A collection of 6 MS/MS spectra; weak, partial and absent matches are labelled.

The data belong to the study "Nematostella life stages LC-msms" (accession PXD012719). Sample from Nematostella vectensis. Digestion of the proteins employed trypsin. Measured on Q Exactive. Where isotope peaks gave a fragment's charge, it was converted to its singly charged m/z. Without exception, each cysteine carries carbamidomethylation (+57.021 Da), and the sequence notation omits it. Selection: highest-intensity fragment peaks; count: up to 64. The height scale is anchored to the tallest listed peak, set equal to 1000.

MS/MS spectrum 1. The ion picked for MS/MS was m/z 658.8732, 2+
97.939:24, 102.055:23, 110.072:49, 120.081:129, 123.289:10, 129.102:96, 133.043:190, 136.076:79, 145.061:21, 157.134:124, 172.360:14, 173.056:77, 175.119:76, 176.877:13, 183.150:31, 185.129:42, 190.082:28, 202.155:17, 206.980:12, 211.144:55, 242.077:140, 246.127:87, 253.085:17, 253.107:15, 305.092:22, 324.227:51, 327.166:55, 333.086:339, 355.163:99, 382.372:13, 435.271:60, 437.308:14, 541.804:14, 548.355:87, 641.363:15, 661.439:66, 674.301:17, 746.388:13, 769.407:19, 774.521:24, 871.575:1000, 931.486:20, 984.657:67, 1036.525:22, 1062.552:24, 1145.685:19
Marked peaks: none
Assignment: unassigned

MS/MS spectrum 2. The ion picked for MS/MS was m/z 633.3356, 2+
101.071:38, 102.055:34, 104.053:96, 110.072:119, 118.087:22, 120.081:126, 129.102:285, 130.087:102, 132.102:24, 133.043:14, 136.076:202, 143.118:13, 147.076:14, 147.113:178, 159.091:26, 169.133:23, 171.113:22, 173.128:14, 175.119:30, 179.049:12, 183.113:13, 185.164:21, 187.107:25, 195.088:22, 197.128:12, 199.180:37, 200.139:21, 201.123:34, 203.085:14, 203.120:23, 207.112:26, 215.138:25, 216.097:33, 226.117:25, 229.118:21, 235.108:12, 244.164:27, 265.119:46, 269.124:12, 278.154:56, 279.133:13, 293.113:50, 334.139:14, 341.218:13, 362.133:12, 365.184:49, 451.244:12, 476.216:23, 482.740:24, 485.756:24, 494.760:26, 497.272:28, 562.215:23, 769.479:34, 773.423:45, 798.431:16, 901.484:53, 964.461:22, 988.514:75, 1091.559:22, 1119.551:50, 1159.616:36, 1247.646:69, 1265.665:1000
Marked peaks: y1 at 147.113, y2 at 278.154, y3 at 365.184, b2 at 171.113, b7 at 773.423, b8 at 901.484, b8^2 at 451.244, b9 at 988.514, b9^2 at 494.760, b10 at 1119.551, y1-H2O at 129.102, y1-NH3 at 130.087, y4-NH3 at 476.216, y8-H2O at 964.461, y8-H2O^2 at 482.740, b9-H2O^2 at 485.756, a2 at 143.118, a10 at 1091.559, prec at 1265.665, int. DFA at 334.139, imm Q at 101.071, imm M at 104.053, imm F at 120.081
Assignment: VALRDFAQSMK
Est. probability: 65%
Also possible: none

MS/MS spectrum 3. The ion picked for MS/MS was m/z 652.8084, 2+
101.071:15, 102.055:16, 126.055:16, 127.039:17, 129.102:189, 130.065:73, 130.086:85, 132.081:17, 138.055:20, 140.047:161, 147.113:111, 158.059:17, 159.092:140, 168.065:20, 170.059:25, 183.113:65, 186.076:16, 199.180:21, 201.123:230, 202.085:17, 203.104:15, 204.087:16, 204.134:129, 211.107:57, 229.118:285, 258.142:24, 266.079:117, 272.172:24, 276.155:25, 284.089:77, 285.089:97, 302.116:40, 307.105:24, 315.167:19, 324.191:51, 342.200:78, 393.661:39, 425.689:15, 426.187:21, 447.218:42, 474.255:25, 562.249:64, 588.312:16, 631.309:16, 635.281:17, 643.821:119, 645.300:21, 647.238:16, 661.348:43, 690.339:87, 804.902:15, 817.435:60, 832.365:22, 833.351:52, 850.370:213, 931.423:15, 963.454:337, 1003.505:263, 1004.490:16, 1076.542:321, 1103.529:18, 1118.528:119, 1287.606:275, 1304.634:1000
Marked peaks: none
Assignment: no peptide assigned

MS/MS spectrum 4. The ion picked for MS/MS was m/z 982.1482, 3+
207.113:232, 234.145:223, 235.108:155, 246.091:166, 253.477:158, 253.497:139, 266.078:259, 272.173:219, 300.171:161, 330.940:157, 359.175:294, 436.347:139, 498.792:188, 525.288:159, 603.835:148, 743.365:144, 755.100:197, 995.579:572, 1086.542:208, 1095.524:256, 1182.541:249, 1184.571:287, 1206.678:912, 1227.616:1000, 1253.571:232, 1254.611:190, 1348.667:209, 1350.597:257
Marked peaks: none
Assignment: no confident match

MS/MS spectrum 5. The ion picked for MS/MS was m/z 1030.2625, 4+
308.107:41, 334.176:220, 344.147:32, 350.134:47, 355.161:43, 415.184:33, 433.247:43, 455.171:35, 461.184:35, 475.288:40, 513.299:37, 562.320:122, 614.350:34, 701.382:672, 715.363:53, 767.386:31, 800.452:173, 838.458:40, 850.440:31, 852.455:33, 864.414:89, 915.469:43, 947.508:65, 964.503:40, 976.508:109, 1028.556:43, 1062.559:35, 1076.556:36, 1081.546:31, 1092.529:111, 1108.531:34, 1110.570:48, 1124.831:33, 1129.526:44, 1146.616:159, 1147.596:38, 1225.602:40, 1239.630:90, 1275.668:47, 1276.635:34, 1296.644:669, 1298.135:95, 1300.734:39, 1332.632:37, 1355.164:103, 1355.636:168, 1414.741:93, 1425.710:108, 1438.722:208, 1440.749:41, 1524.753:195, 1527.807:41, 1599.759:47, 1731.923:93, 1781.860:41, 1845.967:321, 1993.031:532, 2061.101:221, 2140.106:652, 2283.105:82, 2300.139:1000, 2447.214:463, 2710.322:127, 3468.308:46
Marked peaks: y4 at 475.288, y6 at 701.382, y7 at 800.452, y8 at 915.469, y9 at 1028.556, y12 at 1300.734, y13 at 1414.741, y16 at 1731.923, y17 at 1845.967, y18 at 1993.031, y19 at 2140.106, y20 at 2300.139, y20^3 at 767.386, y21 at 2447.214, y23^2 at 1355.164, b3 at 334.176, b4 at 433.247, b9 at 947.508, b10 at 1110.570, b12 at 1296.644, b14 at 1524.753, y20-NH3 at 2283.105, int. FC at 308.107, int. DID at 344.147, int. YAD at 350.134, int. PEQ at 355.161, int. ADID at 415.184, int. FFC at 455.171
Assignment: GYLVGDKITYADIDFFCFFNGFINSGKLDVPEQLSK
Est. probability: 99%
Also possible: none
Species: Nematostella vectensis

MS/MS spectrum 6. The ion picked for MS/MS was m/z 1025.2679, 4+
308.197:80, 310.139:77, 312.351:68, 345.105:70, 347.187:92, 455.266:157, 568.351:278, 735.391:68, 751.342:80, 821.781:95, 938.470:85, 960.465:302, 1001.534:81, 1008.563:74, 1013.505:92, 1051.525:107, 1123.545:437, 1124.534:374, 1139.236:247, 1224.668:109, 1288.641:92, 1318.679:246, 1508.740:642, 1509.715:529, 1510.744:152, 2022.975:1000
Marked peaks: y3 at 347.187, y8 at 960.465, y9 at 1123.545, y18 at 2022.975, b3 at 345.105, b9 at 1051.525, b13 at 1508.740, int. LPP at 308.197, int. PPD at 310.139, int. PPIF at 455.266, int. PPIFI at 568.351
Assignment: DDNLLMLVHSQELPPIFIPPDAFGTTLYNEWLAEAK
Est. probability: 60%
Also possible: none